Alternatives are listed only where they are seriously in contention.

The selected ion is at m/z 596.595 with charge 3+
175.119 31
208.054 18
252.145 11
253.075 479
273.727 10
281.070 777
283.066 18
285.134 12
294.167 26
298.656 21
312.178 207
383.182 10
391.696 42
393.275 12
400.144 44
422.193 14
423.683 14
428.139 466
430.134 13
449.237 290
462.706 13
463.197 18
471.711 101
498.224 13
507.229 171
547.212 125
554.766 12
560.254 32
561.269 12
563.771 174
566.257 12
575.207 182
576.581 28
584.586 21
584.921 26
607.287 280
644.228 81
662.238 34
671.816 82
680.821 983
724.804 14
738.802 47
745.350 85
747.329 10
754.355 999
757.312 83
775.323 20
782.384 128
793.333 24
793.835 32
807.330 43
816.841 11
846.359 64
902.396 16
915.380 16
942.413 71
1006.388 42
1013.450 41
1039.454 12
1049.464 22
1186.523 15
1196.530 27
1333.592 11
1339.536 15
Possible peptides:
* C(+39.99)HFFSLAC(+57.02)WFHHR (75%)
Precursor neutral mass: 1786.763 Da
Peak assignments: {"y11²⁺": 754.355, "y10²⁺": 680.821, "b2": 281.070, "a2": 253.075, "b3": 428.139, "y3": 449.237, "y9²⁺": 607.287, "y2": 312.178, "b4": 575.207, "y8²⁺": 563.771, "y7²⁺": 507.229, "y5": 782.384, "a4": 547.212, "y6²⁺": 471.711, "y11-H2O²⁺": 745.350, "b6-H2O": 757.312, "y10-H2O²⁺": 671.816, "b5-H2O": 644.228, "y6": 942.413, "b7": 846.359, "b11²⁺": 738.802, "a3": 400.144, "b12²⁺": 807.330, "b8": 1006.388, "y5²⁺": 391.696, "y7": 1013.450, "b5": 662.238, "y1": 175.119, "y9-NH3": 1196.530, "y2-H2O": 294.167, "y4²⁺": 298.656, "b6": 775.323, "y6-NH3²⁺": 463.197, "b10": 1339.536, "int(FHH)": 422.193, "b7²⁺": 423.683, "int(HF)": 285.134, "a6": 747.329, "y5-NH3²⁺": 383.182}

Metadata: The sample originates from Mus musculus. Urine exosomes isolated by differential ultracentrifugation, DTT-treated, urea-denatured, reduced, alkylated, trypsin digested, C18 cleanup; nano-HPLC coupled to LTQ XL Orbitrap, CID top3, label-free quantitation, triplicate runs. Recorded for this sample: genotype: humanized sickle cell disease (Townes); material: urinary exosomes. Proteolytic enzyme: trypsin. The fragments were produced by CID.